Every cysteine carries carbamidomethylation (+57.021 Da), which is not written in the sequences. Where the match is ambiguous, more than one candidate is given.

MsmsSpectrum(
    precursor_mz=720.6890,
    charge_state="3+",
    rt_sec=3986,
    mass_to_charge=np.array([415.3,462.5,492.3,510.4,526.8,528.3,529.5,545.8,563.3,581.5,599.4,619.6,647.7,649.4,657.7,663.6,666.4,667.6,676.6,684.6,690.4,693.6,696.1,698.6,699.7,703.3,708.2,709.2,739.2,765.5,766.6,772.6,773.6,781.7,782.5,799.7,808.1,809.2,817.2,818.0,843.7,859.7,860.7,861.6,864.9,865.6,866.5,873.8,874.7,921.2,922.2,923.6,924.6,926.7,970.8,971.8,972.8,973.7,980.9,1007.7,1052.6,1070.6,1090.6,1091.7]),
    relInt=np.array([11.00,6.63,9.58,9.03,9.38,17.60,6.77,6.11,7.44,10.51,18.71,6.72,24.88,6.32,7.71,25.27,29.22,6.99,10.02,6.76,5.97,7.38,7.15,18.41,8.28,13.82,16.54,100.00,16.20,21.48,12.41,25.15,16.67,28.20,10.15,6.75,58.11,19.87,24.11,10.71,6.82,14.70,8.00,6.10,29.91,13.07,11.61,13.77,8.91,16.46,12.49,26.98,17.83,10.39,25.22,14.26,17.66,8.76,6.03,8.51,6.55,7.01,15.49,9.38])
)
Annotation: y5 at 666.4, y6 +V at 765.5, y7 +T at 866.5, y8 +G at 923.6, y8++ at 462.5, y9 +F at 1070.6, y13++ at 781.7, y14++ +A at 817.2, b4 at 415.3, b5 +L at 528.3, b6 +A at 599.4, b10 at 1090.6, b10++ at 545.8, b13++ +FGT at 698.6, b18++ at 1007.7, y5-NH3 at 649.4, y9-H2O at 1052.6, y14-H2O++ at 808.1, b5-H2O at 510.4, b5 M+1 at 529.5, y5 M+1 at 667.6, y6 M+1 at 766.6, y8 M+1 at 924.6, b10 M+1 at 1091.7
ID: TTVLLADM[Oxidation]NDFGTVNEIYK
Confidence: 0.99
Modified residues: oxidation on M8
Calculated monoisotopic mass: 2159.0456 Da
Explained intensity: 39%
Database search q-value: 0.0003
Measured neutral mass: 2159.045 Da
Residues the ladder does not order: T1-L4, D7-D10, N15-Y18

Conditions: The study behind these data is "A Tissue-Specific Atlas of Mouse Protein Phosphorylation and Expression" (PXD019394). The material is from Mus musculus. Enzyme: trypsin. The measurements used LTQ Orbitrap as the mass spectrometer and CID for fragmentation. Fragments were measured at unit resolution, so match them within 0.5 m/z.